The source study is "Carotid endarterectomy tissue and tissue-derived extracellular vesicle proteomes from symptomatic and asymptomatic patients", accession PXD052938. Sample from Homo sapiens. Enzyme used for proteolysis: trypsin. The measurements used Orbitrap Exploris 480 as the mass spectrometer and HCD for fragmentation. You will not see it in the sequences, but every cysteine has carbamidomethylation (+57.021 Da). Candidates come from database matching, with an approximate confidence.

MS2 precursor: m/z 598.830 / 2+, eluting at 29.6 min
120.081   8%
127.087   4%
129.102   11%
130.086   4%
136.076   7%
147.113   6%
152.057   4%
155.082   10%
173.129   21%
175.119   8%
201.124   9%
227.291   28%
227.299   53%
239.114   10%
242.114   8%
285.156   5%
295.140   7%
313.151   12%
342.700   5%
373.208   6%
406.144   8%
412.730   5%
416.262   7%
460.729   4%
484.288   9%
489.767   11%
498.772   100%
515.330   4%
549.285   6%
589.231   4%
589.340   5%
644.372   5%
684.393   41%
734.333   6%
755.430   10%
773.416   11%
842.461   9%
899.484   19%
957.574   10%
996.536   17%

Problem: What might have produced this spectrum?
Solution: SLPGSAPPLTEK (99%)

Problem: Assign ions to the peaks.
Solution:
* 127.087 = int(PG-CO)
* 129.102 = y1-H2O
* 130.086 = y1-NH3
* 147.113 = y1
* 155.082 = int(PG)
* 173.129 = a2
* 201.124 = b2
* 242.114 = int(PGS)
* 313.151 = int(PGSA)
* 342.700 = y6++
* 412.730 = y8-H2O++
* 489.767 = y10-H2O++
* 498.772 = y10++
* 684.393 = y6
* 755.430 = y7
* 842.461 = y8
* 899.484 = y9
* 996.536 = y10

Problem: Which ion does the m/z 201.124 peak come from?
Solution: The peak at m/z 201.124 comes from b2, that is, the first 2 residues (SL), charge 1+.

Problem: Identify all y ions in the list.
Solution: y1, y6, y7, y8, y9 and y10.